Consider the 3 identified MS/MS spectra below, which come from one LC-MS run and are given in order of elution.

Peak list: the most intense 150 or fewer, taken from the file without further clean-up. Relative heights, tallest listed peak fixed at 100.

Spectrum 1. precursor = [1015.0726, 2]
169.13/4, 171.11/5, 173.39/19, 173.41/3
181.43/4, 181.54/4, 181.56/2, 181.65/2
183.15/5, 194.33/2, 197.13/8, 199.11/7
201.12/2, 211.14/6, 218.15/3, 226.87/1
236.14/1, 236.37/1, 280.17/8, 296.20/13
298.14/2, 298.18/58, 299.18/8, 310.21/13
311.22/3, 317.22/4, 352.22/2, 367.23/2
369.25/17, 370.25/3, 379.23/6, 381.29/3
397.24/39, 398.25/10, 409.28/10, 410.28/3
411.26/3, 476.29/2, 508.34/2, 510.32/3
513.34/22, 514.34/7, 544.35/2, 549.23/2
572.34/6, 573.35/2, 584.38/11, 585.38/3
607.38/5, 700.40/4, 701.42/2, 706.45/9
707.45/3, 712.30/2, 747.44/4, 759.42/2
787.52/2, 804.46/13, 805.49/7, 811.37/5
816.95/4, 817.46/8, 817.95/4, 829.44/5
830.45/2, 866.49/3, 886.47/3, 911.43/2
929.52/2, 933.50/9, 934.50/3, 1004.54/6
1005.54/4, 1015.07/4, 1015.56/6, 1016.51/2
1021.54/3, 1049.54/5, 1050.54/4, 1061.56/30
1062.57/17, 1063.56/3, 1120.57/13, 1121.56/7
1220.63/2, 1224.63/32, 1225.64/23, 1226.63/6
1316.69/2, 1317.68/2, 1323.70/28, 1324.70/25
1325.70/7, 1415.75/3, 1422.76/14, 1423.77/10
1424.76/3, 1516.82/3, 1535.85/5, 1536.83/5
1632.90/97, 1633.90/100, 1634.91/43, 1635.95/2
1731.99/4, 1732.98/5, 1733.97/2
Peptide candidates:
  TPVVPLVVYGAEGYAPVVAK [99%]
Error: +0.5 ppm
Explained intensity: 82%
Identified fragments:
169.13	int. PV-CO
171.11	a2
183.15	int. PL-CO
197.13	int. PV
199.11	b2
201.12	y2-NH3
211.14	int. PL
218.15	y2
280.17	b3-H2O
296.20	int. PVV
298.18	b3
299.18	b3 M+1
310.21	int. VPL
311.22	int. VPL M+1
317.22	y3
367.23	int. APVV
369.25	a4
370.25	a4 M+1
379.23	b4-H2O
397.24	b4
398.25	b4 M+1
409.28	int. VVPL
410.28	int. VVPL M+1
476.29	b5-H2O
513.34	y5
514.34	y5 M+1
572.34	int. PLVVY
573.35	int. PLVVY M+1
584.38	y6
585.38	y6 M+1
607.38	b6
706.45	b7
707.45	b7 M+1
747.44	y7
759.42	y15-H2O^2
804.46	y8
816.95	y16^2
866.49	y17^2
933.50	y9
934.50	y9 M+1
1004.54	y10
1005.54	y10 M+1
1015.07	p^2
1015.56	p^2 M+1
1061.56	y11
1062.57	y11 M+1
1224.63	y12
1225.64	y12 M+1
1226.63	y12 M+2
1323.70	y13
1324.70	y13 M+1
1325.70	y13 M+2
1422.76	y14
1423.77	y14 M+1
1535.85	y15
1632.90	y16
1633.90	y16 M+1
1634.91	y16 M+2

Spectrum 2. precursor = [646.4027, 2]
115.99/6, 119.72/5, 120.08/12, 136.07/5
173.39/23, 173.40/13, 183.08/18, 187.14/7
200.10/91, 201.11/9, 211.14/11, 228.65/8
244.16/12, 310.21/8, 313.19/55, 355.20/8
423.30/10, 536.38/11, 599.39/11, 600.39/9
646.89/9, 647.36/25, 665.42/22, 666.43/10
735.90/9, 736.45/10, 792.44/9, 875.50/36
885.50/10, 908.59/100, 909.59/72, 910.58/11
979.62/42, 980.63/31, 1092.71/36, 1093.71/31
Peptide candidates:
  AQLAPLVLLEPK [90%]
Error: -0.2 ppm
Explained intensity: 73%
Identified fragments:
183.08	b2-NH3
200.10	b2
201.11	b2 M+1
211.14	int. PL
244.16	y2
310.21	int. PLV
313.19	b3
355.20	y3-H2O
423.30	int. PLVL
536.38	int. PLVLL
665.42	int. PLVLLE
666.43	int. PLVLLE M+1
908.59	y8
909.59	y8 M+1
979.62	y9
980.63	y9 M+1
1092.71	y10
1093.71	y10 M+1

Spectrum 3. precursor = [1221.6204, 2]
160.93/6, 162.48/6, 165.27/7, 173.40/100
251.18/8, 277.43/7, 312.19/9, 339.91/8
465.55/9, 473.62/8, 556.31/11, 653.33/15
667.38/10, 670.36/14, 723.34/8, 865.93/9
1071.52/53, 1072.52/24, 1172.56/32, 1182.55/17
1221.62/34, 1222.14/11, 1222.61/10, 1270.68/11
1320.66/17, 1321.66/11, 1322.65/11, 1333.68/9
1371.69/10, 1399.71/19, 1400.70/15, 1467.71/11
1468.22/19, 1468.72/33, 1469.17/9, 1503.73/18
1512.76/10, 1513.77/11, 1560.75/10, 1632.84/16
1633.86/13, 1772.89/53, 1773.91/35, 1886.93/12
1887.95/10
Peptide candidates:
  LGGVTQNPYLNLTPETWYFTK [90%]
Error: -0.2 ppm
Explained intensity: 46%
Identified fragments:
556.31	b6
653.33	b7-NH3
670.36	b7
1071.52	y8
1072.52	y8 M+1
1172.56	y9
1221.62	p^2
1270.68	b12
1399.71	y11
1400.70	y11 M+1
1512.76	y12
1513.77	y12 M+1
1772.89	y14
1773.91	y14 M+1
1886.93	y15
1887.95	y15 M+1

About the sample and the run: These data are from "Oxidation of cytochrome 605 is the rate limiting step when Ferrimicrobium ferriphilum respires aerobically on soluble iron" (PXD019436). The origin of the sample is Ferrimicrobium acidiphilum DSM 19497. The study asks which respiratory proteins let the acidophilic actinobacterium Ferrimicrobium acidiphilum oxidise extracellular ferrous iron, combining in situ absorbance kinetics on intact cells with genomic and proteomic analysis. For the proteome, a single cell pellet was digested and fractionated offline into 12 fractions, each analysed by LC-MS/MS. Sample details: run type: fraction series; strain: DSM 19497; material: cells; fraction: basic reverse phase fraction 01. The peptides come from proteins digested with trypsin. MS/MS on Orbitrap Fusion, fragmentation by HCD.